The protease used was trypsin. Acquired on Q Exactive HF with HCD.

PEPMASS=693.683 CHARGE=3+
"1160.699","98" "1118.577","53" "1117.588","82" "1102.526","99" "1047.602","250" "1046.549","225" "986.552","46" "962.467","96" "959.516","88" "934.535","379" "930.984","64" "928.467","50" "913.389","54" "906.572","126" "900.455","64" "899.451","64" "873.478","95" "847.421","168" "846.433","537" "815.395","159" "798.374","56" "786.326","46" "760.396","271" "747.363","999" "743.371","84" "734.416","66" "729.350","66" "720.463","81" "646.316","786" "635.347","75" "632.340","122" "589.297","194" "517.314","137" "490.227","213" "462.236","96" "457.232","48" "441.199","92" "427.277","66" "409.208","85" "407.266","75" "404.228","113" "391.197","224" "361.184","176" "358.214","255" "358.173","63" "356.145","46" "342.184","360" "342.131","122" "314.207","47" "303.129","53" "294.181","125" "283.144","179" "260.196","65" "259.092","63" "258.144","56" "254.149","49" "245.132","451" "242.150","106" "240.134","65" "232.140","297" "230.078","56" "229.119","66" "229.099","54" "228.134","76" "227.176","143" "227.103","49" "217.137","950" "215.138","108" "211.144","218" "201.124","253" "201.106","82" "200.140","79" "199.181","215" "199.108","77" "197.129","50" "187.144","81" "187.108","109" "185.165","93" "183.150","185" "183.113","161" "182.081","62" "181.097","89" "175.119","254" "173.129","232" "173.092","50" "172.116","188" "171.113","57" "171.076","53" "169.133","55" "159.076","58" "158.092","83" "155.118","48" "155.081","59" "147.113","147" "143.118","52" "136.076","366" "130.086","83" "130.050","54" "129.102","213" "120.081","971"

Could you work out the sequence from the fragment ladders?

The precursor at m/z 693.683, charge 3+, has a neutral mass of 2078.027 Da.

y ions read from the C-terminal end; the starting point is water plus a proton (19.018):
y1 175.119: +156.101 = R
y2 232.140: +57.021 = G
y3 361.184: +129.044 = E
y4 490.227: +129.043 = E
y5 589.297: +99.070 = V
y6 646.316: +57.019 = G
y7 747.363: +101.047 = T
y8 846.433: +99.070 = V
y9 959.516: +113.083 = L/I
y10 1046.549: +87.033 = S
y11 1117.588: +71.039 = A
The last y ion falls 961.45 short of MH+, which corresponds to a gap, not read here

b series from the N-terminal end, starting value H+ (1.007):
b2 245.132: +244.125 = possibly F + P, or L/I + M
b3 358.214: +113.082 = L/I
b? 815.395: +457.181 = a gap, not read here
b? 962.467: +147.072 = F

Putting the steps together: [244.125]L[457.181]FASLVTGVEEGR. This is not a full sequence. L is written for L/I.

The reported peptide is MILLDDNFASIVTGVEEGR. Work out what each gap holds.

244.125: MI, 244.125 by calculation
457.181: LDDN, 457.181 by calculation
The whole peptide comes to 2078.035 Da, against 2078.027 measured.

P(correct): 99%
Annotation: y7 at 747.363, imm. F at 120.081, a2 at 217.137, y6 at 646.316, y8 at 846.433, b2 at 245.132, y2 at 232.140, b3 at 358.214, y1 at 175.119, int(SI) at 201.124, int(SI-CO) at 173.129, y10 at 1046.549, int(IL-CO) at 199.181, y4 at 490.227, y5 at 589.297, y3 at 361.184, int(SI-H2O) at 183.113, b7 at 815.395, int(IL) at 227.176, b10-H2O at 1102.526, b8 at 962.467, y3++ at 181.097, y9 at 959.516, y1-NH3 at 158.092, y11 at 1117.588, int(LD) at 229.119, y7-H2O at 729.350, int(VTG-H2O) at 240.134, int(EE) at 259.092, int(AS) at 159.076, b7-NH3 at 798.374, int(DN) at 230.078, int(VTG) at 258.144, int(LLDD) at 457.232, int(IVT) at 314.207